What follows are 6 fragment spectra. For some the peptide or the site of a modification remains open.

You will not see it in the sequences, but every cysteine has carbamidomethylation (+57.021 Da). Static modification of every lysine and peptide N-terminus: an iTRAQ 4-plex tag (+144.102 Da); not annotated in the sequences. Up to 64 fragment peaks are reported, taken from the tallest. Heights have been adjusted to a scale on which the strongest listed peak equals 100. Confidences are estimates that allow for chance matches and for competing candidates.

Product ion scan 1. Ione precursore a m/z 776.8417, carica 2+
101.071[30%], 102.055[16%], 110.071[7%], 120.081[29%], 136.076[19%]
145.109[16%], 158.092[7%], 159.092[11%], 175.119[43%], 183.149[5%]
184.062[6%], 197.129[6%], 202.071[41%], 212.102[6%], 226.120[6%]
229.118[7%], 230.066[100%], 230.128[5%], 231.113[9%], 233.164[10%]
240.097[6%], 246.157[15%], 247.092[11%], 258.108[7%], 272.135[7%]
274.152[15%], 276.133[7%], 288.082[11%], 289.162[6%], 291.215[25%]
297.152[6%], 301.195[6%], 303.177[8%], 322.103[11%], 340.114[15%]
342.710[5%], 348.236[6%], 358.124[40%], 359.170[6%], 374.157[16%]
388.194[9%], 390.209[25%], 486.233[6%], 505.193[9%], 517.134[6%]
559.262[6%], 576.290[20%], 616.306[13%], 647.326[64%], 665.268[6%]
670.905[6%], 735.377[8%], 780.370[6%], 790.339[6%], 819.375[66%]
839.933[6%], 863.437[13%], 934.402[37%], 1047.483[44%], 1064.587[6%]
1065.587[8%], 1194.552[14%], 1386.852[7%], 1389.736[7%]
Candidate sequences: unidentified

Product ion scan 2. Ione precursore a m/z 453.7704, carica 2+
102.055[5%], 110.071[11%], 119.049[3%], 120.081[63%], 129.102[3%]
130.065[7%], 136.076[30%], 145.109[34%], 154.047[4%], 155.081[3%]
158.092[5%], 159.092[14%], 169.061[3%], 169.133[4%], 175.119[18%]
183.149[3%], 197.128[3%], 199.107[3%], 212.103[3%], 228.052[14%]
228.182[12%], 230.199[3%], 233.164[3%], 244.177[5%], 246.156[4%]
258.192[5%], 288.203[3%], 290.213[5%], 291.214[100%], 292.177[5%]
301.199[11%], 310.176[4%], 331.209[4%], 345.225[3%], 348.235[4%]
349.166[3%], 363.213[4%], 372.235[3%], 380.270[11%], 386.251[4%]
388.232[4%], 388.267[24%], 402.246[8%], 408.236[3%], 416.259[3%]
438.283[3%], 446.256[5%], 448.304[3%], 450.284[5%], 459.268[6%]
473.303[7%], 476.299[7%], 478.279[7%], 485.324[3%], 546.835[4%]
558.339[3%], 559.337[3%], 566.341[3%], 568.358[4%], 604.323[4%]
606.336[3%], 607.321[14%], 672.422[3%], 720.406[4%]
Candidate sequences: no reliable match

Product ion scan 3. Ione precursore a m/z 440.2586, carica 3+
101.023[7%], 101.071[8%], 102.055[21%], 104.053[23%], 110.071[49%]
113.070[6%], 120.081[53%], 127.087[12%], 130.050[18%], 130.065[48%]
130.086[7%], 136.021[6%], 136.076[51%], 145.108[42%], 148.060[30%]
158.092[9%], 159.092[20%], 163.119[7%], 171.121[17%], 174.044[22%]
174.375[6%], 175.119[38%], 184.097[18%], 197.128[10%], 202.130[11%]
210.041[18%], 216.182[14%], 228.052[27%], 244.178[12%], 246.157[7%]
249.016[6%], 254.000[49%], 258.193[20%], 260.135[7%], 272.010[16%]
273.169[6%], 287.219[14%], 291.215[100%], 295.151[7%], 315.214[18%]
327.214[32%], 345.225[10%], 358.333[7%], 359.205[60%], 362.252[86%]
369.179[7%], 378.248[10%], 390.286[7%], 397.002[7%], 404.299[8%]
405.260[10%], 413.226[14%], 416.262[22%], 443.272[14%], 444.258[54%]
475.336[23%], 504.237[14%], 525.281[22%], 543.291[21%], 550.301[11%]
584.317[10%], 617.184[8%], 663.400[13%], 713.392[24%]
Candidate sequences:
* VDPSLGMIAK [0.98]
Mods: only the fixed ones
Chemical formula: C53[13C]6H103N13[15N]2O16S
Calculated mass: 1317.7570 Da
Precursor error: -2.3 ppm
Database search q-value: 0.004
Order not fixed by the main ion series: P3-S4
What each peak is:
m/z 104.053: immonium M
m/z 145.108: cleaved tag
m/z 216.182: a1
m/z 244.178: b1
m/z 291.215: y1
m/z 345.225: y2-NH3
m/z 359.205: b2
m/z 362.252: y2
m/z 475.336: y3
m/z 525.281: b4-H2O
m/z 543.291: b4
m/z 663.400: y5
m/z 713.392: b6

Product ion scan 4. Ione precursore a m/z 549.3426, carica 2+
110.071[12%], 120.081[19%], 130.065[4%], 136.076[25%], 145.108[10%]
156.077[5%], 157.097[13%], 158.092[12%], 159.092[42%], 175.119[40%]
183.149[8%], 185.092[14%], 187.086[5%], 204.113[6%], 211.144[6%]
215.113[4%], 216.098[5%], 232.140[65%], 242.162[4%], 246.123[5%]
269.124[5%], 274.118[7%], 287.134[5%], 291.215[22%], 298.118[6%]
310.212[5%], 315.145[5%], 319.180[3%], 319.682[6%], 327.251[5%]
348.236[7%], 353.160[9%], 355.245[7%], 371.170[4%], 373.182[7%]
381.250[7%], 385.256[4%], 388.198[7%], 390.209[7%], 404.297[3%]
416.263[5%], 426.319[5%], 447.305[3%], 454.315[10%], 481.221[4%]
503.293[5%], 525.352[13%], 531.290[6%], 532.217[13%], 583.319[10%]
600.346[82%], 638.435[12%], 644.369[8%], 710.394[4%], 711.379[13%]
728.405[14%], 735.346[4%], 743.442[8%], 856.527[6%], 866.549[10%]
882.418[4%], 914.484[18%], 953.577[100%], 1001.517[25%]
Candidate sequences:
* PLVALLDGR [0.90]
Mods: only the fixed ones
Chemical formula: C47[13C]3H88N13[15N]O13
Calculated mass: 1096.6726 Da
Precursor error: -1.8 ppm
Order not fixed by the main ion series: L6-D7
What each peak is:
m/z 145.108: cleaved tag
m/z 158.092: y1-NH3
m/z 175.119: y1
m/z 215.113: y2-NH3
m/z 232.140: y2
m/z 242.162: b1
m/z 327.251: a2
m/z 355.245: b2
m/z 426.319: a3
m/z 454.315: b3
m/z 525.352: b4
m/z 638.435: b5
m/z 644.369: y6
m/z 743.442: y7
m/z 856.527: y8
m/z 866.549: b7

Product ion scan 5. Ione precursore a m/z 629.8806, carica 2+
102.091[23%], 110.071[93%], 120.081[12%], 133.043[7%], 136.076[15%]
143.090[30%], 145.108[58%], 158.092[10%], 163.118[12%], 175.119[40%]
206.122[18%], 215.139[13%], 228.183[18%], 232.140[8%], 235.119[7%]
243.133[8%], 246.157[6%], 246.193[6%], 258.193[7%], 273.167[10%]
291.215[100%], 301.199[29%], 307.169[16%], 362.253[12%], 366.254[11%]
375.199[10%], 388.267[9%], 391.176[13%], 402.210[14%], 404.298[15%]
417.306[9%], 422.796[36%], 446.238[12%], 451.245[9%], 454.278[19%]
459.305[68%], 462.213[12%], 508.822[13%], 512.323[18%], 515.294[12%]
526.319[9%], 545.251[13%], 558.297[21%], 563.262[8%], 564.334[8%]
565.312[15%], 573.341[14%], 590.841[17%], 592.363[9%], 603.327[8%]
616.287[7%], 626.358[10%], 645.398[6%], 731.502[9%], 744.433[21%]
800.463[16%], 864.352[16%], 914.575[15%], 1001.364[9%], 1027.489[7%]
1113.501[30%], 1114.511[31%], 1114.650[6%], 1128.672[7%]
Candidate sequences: no reliable match

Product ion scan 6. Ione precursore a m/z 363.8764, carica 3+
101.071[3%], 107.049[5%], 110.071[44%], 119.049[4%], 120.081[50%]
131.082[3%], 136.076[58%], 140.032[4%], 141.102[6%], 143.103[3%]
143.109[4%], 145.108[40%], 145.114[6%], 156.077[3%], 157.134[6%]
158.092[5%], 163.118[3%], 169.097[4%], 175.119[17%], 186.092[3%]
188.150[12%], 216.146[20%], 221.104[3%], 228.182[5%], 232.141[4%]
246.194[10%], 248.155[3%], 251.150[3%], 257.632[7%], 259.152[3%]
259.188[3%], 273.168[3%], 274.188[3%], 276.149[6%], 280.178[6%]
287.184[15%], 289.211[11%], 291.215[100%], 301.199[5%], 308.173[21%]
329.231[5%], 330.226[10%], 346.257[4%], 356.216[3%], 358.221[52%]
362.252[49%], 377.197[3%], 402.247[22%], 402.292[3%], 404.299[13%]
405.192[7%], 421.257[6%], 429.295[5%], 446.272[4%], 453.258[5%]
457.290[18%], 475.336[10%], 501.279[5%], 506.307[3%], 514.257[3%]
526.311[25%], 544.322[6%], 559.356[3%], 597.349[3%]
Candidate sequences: unassigned

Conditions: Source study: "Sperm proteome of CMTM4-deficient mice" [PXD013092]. Species sampled: Mus musculus. The sample: material: sperm; itraq mix: Cmtm4 knockout and wild type. Proteolysis: trypsin. MS used: Q Exactive.